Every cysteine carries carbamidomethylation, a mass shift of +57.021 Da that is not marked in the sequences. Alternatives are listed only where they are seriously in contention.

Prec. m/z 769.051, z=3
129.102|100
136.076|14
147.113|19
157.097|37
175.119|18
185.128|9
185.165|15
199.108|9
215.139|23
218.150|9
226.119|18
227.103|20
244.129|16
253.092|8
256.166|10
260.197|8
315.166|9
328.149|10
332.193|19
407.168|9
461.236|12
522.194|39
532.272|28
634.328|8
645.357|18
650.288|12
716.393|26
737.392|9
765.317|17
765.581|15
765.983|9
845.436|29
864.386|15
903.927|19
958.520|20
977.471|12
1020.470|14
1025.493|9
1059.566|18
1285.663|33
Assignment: [Carbamyl]-IVDKPGDHDPETLEAIAENAK, 99%
Modifications: carbamylation on the N-terminus
Formula: C98H157N27O37
Calculated monoisotopic mass: 2304.1234 Da
Protein match: CCA tRNA nucleotidyltransferase 1, mitochondrial (TRNT1, Q96Q11)
Neutral mass: 2304.131 Da
What each peak is: 147.113 [y_1 +K], 218.150 [y_2 +A], 332.193 [y_3 +N], 461.236 [y_4 +E], 532.272 [y_5 +A], 645.357 [y_6 +I], 716.393 [y_7 +A], 845.436 [y_8 +E], 958.520 [y_9 +L], 1059.566 [y_10 +T], 1285.663 [y_12 +PE], 903.927 [y_17^2+], 1025.493 [y_19^2+ +DK], 157.097 [b_1 +[Carbamyl]-I], 256.166 [b_2 +V], 1020.470 [b_9], 315.166 [y_3-NH3], 634.328 [y_12-H2O^2+], 129.102 [a_1], 185.128 [int. AI], 199.108 [int. PE-CO], 215.139 [int. TL], 227.103 [int. PE], 244.129 [int. DK], 253.092 [int. DH], 328.149 [int. PET], 407.168 [int. PGDH], 522.194 [int. PGDHD]

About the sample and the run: Biological source: Homo sapiens. Conditions of this sample: clinical group: histologically normal; time: adult; material: natural killer cells; extract: basic reversed-phase peptide fractionation; method: basic reversed-phase fractionation, LTQ Orbitrap Elite; fraction: 17. Proteins were cut into peptides with trypsin. Tandem mass spectra were obtained by HCD.